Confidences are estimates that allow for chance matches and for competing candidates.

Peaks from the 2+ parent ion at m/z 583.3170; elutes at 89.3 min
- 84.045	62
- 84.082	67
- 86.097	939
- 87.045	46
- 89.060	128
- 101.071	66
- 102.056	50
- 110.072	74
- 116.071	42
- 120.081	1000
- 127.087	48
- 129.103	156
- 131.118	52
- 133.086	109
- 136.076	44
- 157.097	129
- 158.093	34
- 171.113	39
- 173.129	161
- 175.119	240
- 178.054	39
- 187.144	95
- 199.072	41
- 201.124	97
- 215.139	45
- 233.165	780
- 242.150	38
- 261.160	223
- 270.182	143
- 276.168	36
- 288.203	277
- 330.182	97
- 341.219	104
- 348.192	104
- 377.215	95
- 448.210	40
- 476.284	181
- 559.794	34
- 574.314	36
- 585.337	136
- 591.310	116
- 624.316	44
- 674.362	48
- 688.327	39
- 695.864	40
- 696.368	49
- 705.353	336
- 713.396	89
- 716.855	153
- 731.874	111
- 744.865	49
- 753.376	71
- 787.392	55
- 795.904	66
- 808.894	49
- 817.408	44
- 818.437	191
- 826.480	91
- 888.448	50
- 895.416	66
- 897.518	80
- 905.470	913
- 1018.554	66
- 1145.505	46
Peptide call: FLSLNDVTTR, high
Modifications: none; Formula: C51H84N14O17; Share of listed intensity explained: 64%; Bonds covered: 9 of 9; Source protein: Putative Orotate phosphoribosyltransferase (Modular protein) (NITINOP_0950, A0A0S4KPK5); Position in protein: 163-172; Organism: Candidatus Nitrospira; Observed mass: 1164.619 Da; Order not fixed by the main ion series: none
Annotation:
ion	m/z
imm. L/I	86.097
imm. F	120.081
y1-NH3	158.093
internal-LS-CO	173.129
y1	175.119
internal-LS	201.124
a2	233.165
b2	261.160
y2	276.168
b3-H2O	330.182
b3	348.192
y3	377.215
y4	476.284
precursor-H2O 2+	574.314
y5	591.310
y6-NH3	688.327
y6	705.353
y7	818.437
y8-NH3	888.448
y8	905.470
y9	1018.554

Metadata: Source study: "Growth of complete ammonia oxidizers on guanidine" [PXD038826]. Sample source (organism): Candidatus Nitrospira inopinata. The digestion used trypsin. Fragment spectra were generated by HCD and measured on Q Exactive HF.